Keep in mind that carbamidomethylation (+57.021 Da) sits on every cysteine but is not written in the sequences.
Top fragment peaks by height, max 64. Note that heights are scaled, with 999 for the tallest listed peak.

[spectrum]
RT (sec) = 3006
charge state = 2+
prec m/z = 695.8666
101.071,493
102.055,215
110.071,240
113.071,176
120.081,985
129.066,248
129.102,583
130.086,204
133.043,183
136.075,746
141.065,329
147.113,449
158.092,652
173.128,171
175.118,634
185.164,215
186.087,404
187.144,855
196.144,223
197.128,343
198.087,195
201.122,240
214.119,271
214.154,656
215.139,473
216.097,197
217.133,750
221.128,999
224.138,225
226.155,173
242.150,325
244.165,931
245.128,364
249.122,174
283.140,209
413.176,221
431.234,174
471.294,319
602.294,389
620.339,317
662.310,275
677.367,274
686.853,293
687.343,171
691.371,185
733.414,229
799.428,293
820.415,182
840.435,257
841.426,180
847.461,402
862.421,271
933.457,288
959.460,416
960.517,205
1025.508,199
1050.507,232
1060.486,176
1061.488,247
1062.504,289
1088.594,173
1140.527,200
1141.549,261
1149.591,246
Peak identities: {"147.11": "y1", "691.37": "y7", "820.42": "y8", "1050.51": "y10", "1149.59": "y11", "242.15": "b2", "129.10": "y1-H2O", "130.09": "y1-NH3", "224.14": "b2-H2O", "101.07": "a1", "214.15": "a2", "686.85": "prec-H2O 2+", "687.34": "prec-NH3 2+", "102.06": "imm(E)"}
Proposed peptide: QIVTEEGAATLMK
Assignment confidence: highly likely, 90%
Mods: none
Elemental formula: C59H103N15O21S
Calculated mass: 1389.7174 Da
Share of listed intensity explained: 20%
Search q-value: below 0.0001
Measured neutral mass: 1389.719 Da

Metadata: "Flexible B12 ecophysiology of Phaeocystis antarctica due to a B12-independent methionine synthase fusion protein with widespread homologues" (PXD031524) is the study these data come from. Organism of origin: Phaeocystis antarctica. Protein cleavage by trypsin. The instrument was Q Exactive.